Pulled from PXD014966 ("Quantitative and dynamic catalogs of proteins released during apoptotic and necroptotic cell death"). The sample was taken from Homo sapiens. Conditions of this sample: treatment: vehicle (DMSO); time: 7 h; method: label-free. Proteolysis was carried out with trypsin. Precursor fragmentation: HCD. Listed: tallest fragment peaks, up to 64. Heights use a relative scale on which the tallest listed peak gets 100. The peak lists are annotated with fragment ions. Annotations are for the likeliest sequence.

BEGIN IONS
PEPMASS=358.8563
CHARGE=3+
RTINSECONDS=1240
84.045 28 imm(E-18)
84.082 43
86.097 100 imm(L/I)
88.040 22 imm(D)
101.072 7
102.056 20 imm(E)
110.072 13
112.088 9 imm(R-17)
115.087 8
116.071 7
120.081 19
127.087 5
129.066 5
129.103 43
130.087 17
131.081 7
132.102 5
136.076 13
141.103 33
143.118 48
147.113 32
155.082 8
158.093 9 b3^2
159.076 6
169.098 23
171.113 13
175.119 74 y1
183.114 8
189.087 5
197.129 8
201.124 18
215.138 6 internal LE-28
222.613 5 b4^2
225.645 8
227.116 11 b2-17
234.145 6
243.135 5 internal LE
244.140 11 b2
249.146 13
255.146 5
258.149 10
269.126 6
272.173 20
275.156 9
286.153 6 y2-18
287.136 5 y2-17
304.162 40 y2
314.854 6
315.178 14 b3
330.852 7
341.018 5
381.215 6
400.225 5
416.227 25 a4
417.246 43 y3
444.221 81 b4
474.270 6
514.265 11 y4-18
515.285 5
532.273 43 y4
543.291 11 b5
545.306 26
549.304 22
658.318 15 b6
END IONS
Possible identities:
#1 SRAEVDLER (near certain)
Modifications: none
Chemical formula: C43H75N15O17
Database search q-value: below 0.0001
Order taken from the database: S1-R2